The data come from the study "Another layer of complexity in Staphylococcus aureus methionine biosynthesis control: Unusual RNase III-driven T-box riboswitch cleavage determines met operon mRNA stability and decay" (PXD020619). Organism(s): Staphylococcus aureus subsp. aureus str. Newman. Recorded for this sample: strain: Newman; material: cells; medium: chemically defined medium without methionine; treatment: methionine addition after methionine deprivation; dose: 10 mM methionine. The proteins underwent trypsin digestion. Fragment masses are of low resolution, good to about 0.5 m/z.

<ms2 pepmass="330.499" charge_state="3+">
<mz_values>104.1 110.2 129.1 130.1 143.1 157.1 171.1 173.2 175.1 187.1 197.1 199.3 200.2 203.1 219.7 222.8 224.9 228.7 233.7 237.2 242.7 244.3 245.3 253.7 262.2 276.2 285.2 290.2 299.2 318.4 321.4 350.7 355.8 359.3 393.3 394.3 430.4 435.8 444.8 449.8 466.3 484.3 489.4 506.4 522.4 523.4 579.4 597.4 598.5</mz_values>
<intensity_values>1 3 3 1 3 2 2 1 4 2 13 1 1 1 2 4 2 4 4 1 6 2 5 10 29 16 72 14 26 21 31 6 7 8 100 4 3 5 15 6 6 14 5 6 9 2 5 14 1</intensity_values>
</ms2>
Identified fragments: y1 175.1, y2 262.2, y3 393.3, y3++ 197.1, y4 506.4, y4++ 253.7, y8++ 444.8, b5 484.3, b5++ 242.7, b6 597.4, b6++ 299.2, b5-H2O 466.3, b6-H2O 579.4, b6-H2O++ 290.2, b7-H2O++ 355.8, imm. H 110.2, y3 iso1 394.3, b6 iso1 598.5
Putative peptide: TSHSAIMSR (prob. 0.99)
Modifications: none; Formula: C39H68N14O14S; Theoretical neutral mass: 988.4760 Da; Intensity explained: 55%; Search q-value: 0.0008